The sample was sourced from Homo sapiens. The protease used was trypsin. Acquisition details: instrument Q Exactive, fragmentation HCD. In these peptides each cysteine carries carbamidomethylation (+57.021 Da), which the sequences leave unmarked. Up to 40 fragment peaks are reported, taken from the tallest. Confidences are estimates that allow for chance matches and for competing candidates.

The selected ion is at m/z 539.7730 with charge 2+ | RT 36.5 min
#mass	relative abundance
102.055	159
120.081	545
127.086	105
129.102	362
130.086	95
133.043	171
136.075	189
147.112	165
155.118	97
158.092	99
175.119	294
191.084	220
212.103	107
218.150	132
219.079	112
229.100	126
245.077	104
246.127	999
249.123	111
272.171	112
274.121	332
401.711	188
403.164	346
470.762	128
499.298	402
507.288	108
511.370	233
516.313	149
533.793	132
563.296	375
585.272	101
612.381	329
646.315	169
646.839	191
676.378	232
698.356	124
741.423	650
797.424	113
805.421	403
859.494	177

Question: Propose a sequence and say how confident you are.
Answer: {"CLEIGALM[+15.9949]R": 0.99}

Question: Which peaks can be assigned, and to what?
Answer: Imm-E = 102.055 | a1 = 133.043 | y1-NH3 = 158.092 | y1 = 175.119 | a2 = 246.127 | b2 = 274.121 | b3 = 403.164 | y5-CH4SO = 499.298 | y5 = 563.296 | y6-CH4SO = 612.381 | y6 = 676.378 | y7-CH4SO = 741.423 | y7 = 805.421

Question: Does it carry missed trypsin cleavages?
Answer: No, none.